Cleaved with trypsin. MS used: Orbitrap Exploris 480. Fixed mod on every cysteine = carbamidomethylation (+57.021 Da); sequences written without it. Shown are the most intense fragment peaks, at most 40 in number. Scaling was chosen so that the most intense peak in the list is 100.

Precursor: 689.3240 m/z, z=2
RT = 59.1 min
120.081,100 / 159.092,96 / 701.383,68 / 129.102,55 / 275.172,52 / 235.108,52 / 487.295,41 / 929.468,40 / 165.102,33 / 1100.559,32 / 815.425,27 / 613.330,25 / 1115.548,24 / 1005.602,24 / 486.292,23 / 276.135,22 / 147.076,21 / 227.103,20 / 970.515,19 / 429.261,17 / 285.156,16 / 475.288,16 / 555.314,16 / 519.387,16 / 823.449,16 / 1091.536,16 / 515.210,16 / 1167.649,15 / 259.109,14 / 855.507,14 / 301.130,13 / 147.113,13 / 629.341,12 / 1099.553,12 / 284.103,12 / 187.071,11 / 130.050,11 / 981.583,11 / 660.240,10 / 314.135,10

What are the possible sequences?
DFWNNPESIKQ
Estimated probability: 99%

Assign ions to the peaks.
ion	m/z
F immonium	120.081
y1-NH3	130.050
y1	147.076
W immonium	159.092
int PE	227.103
a2	235.108
y2	275.172
int WN	301.130
int PES	314.135
y4	475.288
int PESIK	555.314
b5-NH3	660.240
y6	701.383
y7	815.425
y8	929.468
y9	1115.548

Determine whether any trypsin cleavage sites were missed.
1, on the C-terminal side of K10.

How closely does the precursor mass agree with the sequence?
The m/z calculates to 689.3253, so the error is -1.9 ppm.